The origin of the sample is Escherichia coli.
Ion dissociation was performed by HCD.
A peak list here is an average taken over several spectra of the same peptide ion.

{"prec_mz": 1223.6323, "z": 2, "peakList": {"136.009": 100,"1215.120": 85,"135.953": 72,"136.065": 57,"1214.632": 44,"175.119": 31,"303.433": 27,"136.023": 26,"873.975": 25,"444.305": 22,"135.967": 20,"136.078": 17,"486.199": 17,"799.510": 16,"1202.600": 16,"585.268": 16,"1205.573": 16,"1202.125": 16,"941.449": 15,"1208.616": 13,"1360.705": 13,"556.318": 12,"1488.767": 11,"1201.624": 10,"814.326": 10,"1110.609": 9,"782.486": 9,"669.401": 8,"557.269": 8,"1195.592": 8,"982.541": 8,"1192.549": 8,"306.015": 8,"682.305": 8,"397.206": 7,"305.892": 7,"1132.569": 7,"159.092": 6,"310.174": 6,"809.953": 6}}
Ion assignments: 175.119 = y1 +R; 444.305 = y3 +LR; 799.510 = y6 +IIE; 809.953 = y13 2+; 873.975 = y14 2+ +Q; 310.174 = b3 +Q(pyro)VV; 397.206 = b4 +S; 941.449 = b9; 556.318 = y4-NH3; 669.401 = y5-NH3; 782.486 = y6-NH3; 1110.609 = y9-NH3; 1360.705 = y11-NH3; 1488.767 = y12-NH3; 682.305 = b7-H2O; 1214.632 = parent-H2O 2+; 1215.120 = parent-NH3 2+; 136.078 = imm. Y
Call: Q(pyro)VVSSSEQLQSYQAEIIELRR
Reliability: high
Next best: none
PTMs: cyclisation to pyroglutamate on Q1; Bonds covered: 8 of 20